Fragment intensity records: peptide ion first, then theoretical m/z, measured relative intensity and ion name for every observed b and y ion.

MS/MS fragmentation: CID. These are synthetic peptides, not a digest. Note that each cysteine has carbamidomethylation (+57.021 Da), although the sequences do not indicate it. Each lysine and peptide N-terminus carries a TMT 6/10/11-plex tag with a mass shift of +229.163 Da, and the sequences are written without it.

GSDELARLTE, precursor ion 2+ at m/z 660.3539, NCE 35
(249.108 : 50) <y2>
(287.192 : 30) <b1>
(362.192 : 10) <y3>
(374.224 : 40) <b2>
(416.232 : 20) <y7^2>
(473.746 : 30) <y8^2>
(479.761 : 490) <b7^2>
(489.251 : 999) <b3>
(517.262 : 20) <y9^2>
(518.293 : 80) <y4>
(536.303 : 110) <b8^2>
(586.827 : 280) <b9^2>
(589.330 : 110) <y5>
(618.293 : 420) <b4>
(702.414 : 290) <y6>
(731.377 : 310) <b5>
(802.414 : 190) <b6>
(831.457 : 869) <y7>
(946.484 : 50) <y8>
(958.516 : 10) <b7>
(1033.516 : 60) <y9>

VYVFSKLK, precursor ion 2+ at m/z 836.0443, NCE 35
(329.239 : 390) <b1>
(376.276 : 360) <y1>
(467.328 : 50) <y4^2>
(489.360 : 270) <y2>
(492.302 : 639) <b2>
(540.863 : 150) <y5^2>
(590.397 : 160) <y6^2>
(591.370 : 789) <b3>
(591.868 : 190) <b6^2>
(648.410 : 240) <b7^2>
(671.929 : 519) <y7^2>
(738.439 : 340) <b4>
(825.471 : 120) <b5>
(846.618 : 190) <y3>
(933.650 : 589) <y4>
(1080.718 : 999) <y5>
(1179.786 : 490) <y6>
(1182.729 : 280) <b6>
(1295.813 : 310) <b7>
(1342.850 : 819) <y7>

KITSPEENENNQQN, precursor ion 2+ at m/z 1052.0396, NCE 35
(389.178 : 10) <y3>
(503.221 : 20) <y4>
(587.428 : 549) <b1>
(617.264 : 40) <y5>
(622.369 : 120) <b7^2>
(679.390 : 120) <b8^2>
(700.512 : 390) <b2>
(743.911 : 260) <b9^2>
(746.306 : 20) <y6>
(800.933 : 370) <b10^2>
(801.560 : 699) <b3>
(857.954 : 480) <b11^2>
(860.349 : 190) <y7>
(888.592 : 929) <b4>
(921.984 : 989) <b12^2>
(985.645 : 999) <b5>
(989.392 : 40) <y8>
(1114.687 : 440) <b6>
(1215.487 : 350) <y10>
(1243.730 : 549) <b7>
(1302.519 : 110) <y11>
(1357.773 : 270) <b8>
(1403.567 : 50) <y12>
(1486.815 : 370) <b9>
(1516.651 : 50) <y13>
(1600.858 : 190) <b10>
(1714.901 : 140) <b11>
(1842.960 : 60) <b12>

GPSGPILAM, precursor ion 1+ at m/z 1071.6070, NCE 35
(471.276 : 80) <b3>
(528.298 : 150) <b4>
(625.351 : 40) <b5>
(738.435 : 579) <b6>
(785.423 : 130) <y8>
(851.519 : 999) <b7>
(922.556 : 889) <b8>

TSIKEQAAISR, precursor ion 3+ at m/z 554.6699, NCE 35
(175.119 : 80) <y1>
(262.151 : 40) <y2>
(331.218 : 90) <b1>
(375.235 : 20) <y3>
(418.250 : 70) <b2>
(444.800 : 150) <b4^2>
(446.272 : 110) <y4>
(509.321 : 460) <b5^2>
(517.309 : 80) <y5>
(531.334 : 50) <b3>
(566.338 : 90) <y8^2>
(573.350 : 300) <b6^2>
(608.869 : 500) <b7^2>
(622.880 : 70) <y9^2>
(644.387 : 999) <b8^2>
(645.368 : 539) <y6>
(666.396 : 320) <y10^2>
(700.929 : 360) <b9^2>
(744.445 : 390) <b10^2>
(774.410 : 30) <y7>
(1331.784 : 20) <y10>

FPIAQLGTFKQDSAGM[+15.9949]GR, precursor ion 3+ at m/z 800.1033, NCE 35
(377.239 : 200) <b1>
(594.266 : 400) <y6>
(750.377 : 100) <y12^2>
(781.479 : 200) <b10^2>
(786.471 : 100) <b5>
(903.022 : 999) <b12^2>
(1010.567 : 100) <b15^2>
(1011.536 : 500) <y17^2>

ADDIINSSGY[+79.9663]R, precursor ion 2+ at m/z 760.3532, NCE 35
(301.207 : 70) <b1>
(416.234 : 410) <b2>
(418.149 : 20) <y2>
(475.170 : 60) <y3>
(531.261 : 999) <b3>
(562.202 : 90) <y4>
(644.345 : 370) <b4>
(649.234 : 130) <y5>
(871.472 : 160) <b6>
(876.361 : 140) <y7>
(958.504 : 80) <b7>
(989.445 : 649) <y8>
(1045.536 : 50) <b8>
(1102.558 : 20) <b9>
(1104.472 : 300) <y9>
(1219.499 : 60) <y10>
(1345.587 : 60) <b10>

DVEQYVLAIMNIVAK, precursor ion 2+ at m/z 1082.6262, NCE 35
(345.197 : 100) <b1>
(376.276 : 200) <y1>
(444.266 : 80) <b2>
(447.313 : 240) <y2>
(509.320 : 20) <y7^2>
(544.839 : 50) <y8^2>
(546.381 : 230) <y3>
(573.308 : 230) <b3>
(659.465 : 90) <y4>
(701.367 : 390) <b4>
(773.508 : 210) <y5>
(864.430 : 669) <b5>
(904.549 : 569) <y6>
(910.531 : 20) <y14^2>
(963.498 : 999) <b6>
(1017.633 : 420) <y7>
(1088.670 : 180) <y8>
(1147.620 : 599) <b8>
(1201.754 : 460) <y9>
(1260.704 : 340) <b9>
(1300.822 : 230) <y10>
(1391.744 : 100) <b10>
(1463.886 : 140) <y11>
(1505.787 : 80) <b11>
(1591.944 : 90) <y12>
(1618.871 : 90) <b12>
(1717.940 : 80) <b13>
(1720.987 : 50) <y13>
(1788.977 : 50) <b14>
(1820.055 : 30) <y14>

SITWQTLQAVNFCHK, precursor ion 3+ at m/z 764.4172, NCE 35
(257.171 : 62) <y2^2>
(317.202 : 50) <b1>
(337.186 : 100) <y3^2>
(376.276 : 487) <y1>
(410.720 : 100) <y4^2>
(430.286 : 125) <b2>
(467.742 : 275) <y5^2>
(513.335 : 575) <y2>
(517.276 : 250) <y6^2>
(531.334 : 350) <b3>
(552.795 : 137) <y7^2>
(616.824 : 75) <y8^2>
(673.365 : 700) <y3>
(717.413 : 287) <b4>
(723.890 : 137) <y10^2>
(787.919 : 25) <y11^2>
(820.434 : 462) <y4>
(845.472 : 412) <b5>
(880.959 : 87) <y12^2>
(931.483 : 150) <y13^2>
(934.477 : 999) <y5>
(946.520 : 450) <b6>
(958.488 : 175) <b14^2>
(988.025 : 75) <y14^2>
(1033.545 : 387) <y6>
(1059.604 : 412) <b7>
(1104.582 : 300) <y7>
(1187.662 : 225) <b8>
(1232.641 : 125) <y8>
(1258.699 : 175) <b9>
(1345.725 : 12) <y9>
(1357.768 : 137) <b10>
(1446.772 : 12) <y10>
(1471.811 : 62) <b11>
(1618.879 : 25) <b12>
(1778.910 : 12) <b13>